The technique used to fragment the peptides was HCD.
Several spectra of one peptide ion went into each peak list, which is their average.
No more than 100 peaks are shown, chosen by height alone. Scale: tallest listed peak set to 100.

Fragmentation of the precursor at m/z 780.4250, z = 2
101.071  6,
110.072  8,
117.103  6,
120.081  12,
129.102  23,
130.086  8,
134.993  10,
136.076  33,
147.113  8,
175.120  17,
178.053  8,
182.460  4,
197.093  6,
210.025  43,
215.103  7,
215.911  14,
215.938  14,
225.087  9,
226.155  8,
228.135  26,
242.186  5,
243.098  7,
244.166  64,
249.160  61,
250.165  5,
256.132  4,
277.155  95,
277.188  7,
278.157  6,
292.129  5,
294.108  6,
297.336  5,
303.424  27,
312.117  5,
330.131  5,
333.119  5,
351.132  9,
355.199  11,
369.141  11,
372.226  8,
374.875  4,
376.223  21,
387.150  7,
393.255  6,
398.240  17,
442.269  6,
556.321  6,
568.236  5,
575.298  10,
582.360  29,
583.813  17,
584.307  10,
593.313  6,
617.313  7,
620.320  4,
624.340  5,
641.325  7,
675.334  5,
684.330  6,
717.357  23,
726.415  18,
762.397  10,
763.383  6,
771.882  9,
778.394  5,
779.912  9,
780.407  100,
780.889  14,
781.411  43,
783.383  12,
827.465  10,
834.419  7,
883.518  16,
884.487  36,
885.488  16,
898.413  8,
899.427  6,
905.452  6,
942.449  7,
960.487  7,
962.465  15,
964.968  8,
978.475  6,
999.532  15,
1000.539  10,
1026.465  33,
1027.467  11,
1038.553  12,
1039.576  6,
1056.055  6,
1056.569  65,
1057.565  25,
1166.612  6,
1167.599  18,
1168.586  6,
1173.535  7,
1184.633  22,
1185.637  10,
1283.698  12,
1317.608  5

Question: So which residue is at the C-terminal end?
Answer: It is lysine (K).

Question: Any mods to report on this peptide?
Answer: Yes, it carries methylation on T6.

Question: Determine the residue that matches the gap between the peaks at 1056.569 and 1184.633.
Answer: The residue mass of glutamine (Q) is 128.059, which matches the gap of 128.064.

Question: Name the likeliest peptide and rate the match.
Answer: YLVQGT[+14.0157]GTGSPLQPK
Est. probability: 99%

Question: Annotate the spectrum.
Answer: y1 147.113 | y2 244.166 | y3 372.226 | y5 582.360 | y7 726.415 | y8 827.465 | y9 884.487 | y11 1056.569 | y12 1184.633 | y13 1283.698 | b2 277.155 | b3 376.223 | b10 978.475 | y1-H2O 129.102 | y1-NH3 130.086 | y2-H2O 226.155 | y3-NH3 355.199 | y11-H2O 1038.553 | y12-H2O 1166.612 | y12-NH3 1167.599 | y12-H2O²⁺ 583.813 | y12-NH3²⁺ 584.307 | b10-H2O 960.487 | a2 249.160 | int VQ 228.135 | int LVQG 398.240 | imm Q 101.071 | imm Y 136.076 | a2 iso1 250.165 | b2 iso1 278.157 | y9 iso1 885.488 | y11 iso1 1057.565 | y12-NH3 iso1 1168.586 | y12 iso1 1185.637